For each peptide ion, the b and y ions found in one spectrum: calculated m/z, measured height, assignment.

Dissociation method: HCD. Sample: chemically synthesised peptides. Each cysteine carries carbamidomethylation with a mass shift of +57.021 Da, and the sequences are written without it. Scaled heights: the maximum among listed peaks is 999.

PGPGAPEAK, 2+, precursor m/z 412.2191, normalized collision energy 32
147.113 200 y(1)
155.081 490 b(2)
218.150 559 y(2)
309.156 60 b(4)
335.182 949 y(7)(2+)
347.193 40 y(3)
363.693 60 y(8)(2+)
380.193 240 b(5)
444.245 949 y(4)
477.246 10 b(6)
515.282 140 y(5)
572.304 569 y(6)
606.288 60 b(7)
669.357 559 y(7)
726.378 999 y(8)

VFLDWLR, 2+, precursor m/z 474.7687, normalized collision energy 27
175.119 40 y(1)
247.144 290 b(2)
288.203 20 y(2)
351.700 10 y(5)(2+)
360.228 10 b(3)
425.235 30 y(6)(2+)
474.282 220 y(3)
589.309 330 y(4)
702.393 999 y(5)
849.462 270 y(6)

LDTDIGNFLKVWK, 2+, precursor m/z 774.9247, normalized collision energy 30
147.113 280 y(1)
229.118 420 b(2)
330.166 150 b(3)
333.192 400 y(2)
432.261 200 y(3)
445.193 529 b(4)
496.290 40 y(8)(2+)
552.832 260 y(9)(2+)
558.277 100 b(5)
560.355 190 y(4)
610.345 110 y(10)(2+)
660.869 390 y(11)(2+)
673.440 120 y(5)
718.383 180 y(12)(2+)
820.508 130 y(6)
876.410 40 b(8)
934.551 140 y(7)
991.572 999 y(8)
1104.656 220 y(9)
1216.657 210 b(11)
1219.683 120 y(10)
1320.731 50 y(11)

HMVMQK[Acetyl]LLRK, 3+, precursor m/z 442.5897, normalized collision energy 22
147.113 100 y(1)
265.195 40 y(4)(2+)
269.107 290 b(2)
303.214 60 y(2)
350.247 40 y(5)(2+)
368.175 120 b(3)
399.193 350 b(6)(2+)
416.298 390 y(3)
479.797 170 y(7)(2+)
499.216 170 b(4)
529.331 639 y(8)(2+)
590.328 230 b(9)(2+)
594.851 999 y(9)(2+)
627.274 170 b(5)
699.488 270 y(5)
797.380 120 b(6)
827.546 40 y(6)